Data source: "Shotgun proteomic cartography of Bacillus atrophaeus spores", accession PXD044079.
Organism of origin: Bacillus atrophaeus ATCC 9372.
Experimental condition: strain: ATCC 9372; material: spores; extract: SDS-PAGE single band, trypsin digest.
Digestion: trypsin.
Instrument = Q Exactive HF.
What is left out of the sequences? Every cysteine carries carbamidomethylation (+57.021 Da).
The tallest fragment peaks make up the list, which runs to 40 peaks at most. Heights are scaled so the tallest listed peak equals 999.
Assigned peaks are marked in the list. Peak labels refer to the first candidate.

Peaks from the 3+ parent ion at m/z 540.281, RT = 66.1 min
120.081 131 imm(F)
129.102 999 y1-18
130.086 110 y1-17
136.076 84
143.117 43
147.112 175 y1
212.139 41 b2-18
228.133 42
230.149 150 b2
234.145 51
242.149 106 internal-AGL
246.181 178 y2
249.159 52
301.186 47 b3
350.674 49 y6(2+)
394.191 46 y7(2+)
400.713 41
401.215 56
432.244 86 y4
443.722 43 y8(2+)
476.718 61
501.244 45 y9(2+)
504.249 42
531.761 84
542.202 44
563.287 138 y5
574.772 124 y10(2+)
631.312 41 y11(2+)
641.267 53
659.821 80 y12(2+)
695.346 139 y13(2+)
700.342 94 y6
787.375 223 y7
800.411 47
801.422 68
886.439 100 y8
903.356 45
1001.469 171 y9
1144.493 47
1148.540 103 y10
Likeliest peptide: TKAGLFDVSHMGEVK
Conf.: 0.99
Lower-ranked matches: nothing close
Modifications: none | Calculated mass: 1617.8185 Da | Share of listed intensity explained: 80% | Source protein: Aminomethyltransferase (gcvT, A0ABN3ZFM5) | Precursor neutral mass: 1617.821 Da